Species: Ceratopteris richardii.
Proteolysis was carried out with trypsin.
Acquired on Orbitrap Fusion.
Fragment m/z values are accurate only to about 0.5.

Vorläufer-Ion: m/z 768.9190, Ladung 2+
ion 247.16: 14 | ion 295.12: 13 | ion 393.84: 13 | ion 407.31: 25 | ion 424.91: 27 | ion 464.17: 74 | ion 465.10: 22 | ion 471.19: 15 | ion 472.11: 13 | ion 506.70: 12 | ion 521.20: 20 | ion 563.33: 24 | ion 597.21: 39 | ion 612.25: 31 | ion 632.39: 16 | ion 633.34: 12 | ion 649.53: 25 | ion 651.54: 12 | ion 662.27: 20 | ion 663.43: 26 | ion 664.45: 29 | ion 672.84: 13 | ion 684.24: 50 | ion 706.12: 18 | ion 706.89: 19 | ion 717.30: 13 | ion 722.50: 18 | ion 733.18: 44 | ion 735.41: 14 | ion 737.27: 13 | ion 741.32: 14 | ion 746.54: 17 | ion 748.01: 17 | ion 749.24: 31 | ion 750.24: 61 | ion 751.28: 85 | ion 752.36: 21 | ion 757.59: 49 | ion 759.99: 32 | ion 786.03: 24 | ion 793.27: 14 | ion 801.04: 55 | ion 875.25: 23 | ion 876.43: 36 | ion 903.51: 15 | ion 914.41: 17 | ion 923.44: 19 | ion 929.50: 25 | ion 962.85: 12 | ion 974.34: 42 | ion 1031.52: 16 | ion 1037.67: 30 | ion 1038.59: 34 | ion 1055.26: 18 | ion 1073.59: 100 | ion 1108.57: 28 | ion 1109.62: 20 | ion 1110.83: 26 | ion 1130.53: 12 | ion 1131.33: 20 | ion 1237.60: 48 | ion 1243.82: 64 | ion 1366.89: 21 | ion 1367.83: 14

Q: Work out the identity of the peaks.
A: 407.31 (y3), 464.17 (y4), 563.33 (y5), 662.27 (y6), 1037.67 (y9), 1108.57 (y10), 1237.60 (y11), 1366.89 (y12), 684.24 (y12^2), 875.25 (b8), 974.34 (b9), 1073.59 (b10), 1130.53 (b11), 1243.82 (b12), 597.21 (b6-H2O), 759.99 (precursor-H2O^2), 465.10 (y4 M+1), 1109.62 (y10 M+1), 1367.83 (y12 M+1)

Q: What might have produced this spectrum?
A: AVEEADFLVVGIFK
Estimated confidence: firm, 99%

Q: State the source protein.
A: Protein disulfide-isomerase (KP509_04G023900, A0A8T2UR69), residues 158 to 171; the same sequence is also encoded elsewhere (other genes: 1).

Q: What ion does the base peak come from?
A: The peak at m/z 1073.59 is b10: the first 10 residues (AVEEADFLVV), charge 1+.

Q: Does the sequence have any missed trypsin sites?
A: None present.